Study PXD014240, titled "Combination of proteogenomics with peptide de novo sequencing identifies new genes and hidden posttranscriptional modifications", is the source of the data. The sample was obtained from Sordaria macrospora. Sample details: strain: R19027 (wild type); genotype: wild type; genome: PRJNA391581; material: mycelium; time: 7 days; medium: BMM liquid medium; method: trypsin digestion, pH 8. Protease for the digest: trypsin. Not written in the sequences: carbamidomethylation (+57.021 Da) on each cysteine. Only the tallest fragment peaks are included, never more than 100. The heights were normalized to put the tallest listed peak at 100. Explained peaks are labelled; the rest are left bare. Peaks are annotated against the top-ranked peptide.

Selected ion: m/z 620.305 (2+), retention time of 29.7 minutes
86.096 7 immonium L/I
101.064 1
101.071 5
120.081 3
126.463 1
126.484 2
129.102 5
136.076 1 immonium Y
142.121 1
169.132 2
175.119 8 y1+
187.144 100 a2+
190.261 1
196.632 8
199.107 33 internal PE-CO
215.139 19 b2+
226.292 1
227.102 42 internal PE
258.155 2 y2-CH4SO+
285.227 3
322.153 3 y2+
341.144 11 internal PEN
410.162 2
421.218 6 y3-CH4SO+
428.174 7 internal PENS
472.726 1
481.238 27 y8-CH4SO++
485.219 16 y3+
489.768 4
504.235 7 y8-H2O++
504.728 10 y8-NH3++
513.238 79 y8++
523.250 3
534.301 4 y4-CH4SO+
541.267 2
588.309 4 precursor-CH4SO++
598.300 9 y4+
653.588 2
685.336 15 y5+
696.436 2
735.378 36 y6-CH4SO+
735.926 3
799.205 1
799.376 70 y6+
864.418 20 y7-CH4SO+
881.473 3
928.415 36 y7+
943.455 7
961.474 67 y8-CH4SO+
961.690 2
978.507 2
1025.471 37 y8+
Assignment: TLPENSIYM[Oxidation]R, probability 0.99
Mods: oxidation on M9
Elemental formula: C53H86N14O18S
Share of listed intensity explained: 91%
Cleavages seen: 8 of 9
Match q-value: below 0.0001
Protein's organism: Sordaria macrospora
Measured neutral mass: 1238.595 Da
Order not shown by the fragments: T1-L2